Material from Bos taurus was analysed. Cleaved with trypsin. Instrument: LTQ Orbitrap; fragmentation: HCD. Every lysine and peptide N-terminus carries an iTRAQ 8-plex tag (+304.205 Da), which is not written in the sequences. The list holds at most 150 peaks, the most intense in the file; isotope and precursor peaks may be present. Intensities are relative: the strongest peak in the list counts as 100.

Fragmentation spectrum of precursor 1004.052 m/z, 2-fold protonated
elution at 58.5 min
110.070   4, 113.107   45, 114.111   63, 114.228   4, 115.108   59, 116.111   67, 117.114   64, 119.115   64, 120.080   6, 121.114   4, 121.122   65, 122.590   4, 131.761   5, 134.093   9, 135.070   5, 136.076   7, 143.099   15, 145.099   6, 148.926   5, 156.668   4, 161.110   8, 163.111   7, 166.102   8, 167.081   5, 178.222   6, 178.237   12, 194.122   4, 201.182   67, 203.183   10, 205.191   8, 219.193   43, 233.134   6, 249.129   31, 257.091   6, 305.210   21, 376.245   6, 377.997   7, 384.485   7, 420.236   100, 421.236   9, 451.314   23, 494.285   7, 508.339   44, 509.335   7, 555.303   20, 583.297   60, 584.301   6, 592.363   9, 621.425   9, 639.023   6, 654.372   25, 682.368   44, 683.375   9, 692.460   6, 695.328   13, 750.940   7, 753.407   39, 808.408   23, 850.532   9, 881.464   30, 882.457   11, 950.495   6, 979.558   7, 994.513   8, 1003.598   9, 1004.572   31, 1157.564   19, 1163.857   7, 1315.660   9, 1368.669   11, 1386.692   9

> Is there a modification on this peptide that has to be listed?
The answer is no.

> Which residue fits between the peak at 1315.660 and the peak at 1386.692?
Here the gap is 71.032, a match for alanine (A) with its residue mass of 71.037.

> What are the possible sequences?
DYVAQFEASALGK (firm)

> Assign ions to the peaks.
reporter = 113.107, reporter = 114.111, reporter = 115.108, reporter = 116.111, reporter = 117.114, reporter = 119.115, reporter = 121.114, reporter = 121.122, Imm-Y = 136.076, cleaved tag = 305.210, b1 = 420.236, b1 isotope = 421.236, y1 = 451.314, y2 = 508.339, a2 = 555.303, b2 = 583.297, b2 isotope = 584.301, y3 = 621.425, a3 = 654.372, b3 = 682.368, b3 isotope = 683.375, y4 = 692.460, b4 = 753.407, y6 = 850.532, b5 = 881.464, y7 = 979.558, b7 = 1157.564, b9 = 1315.660, b10-H2O = 1368.669, b10 = 1386.692

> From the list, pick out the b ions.
b1, b2, b3, b4, b5, b7, b9 and b10.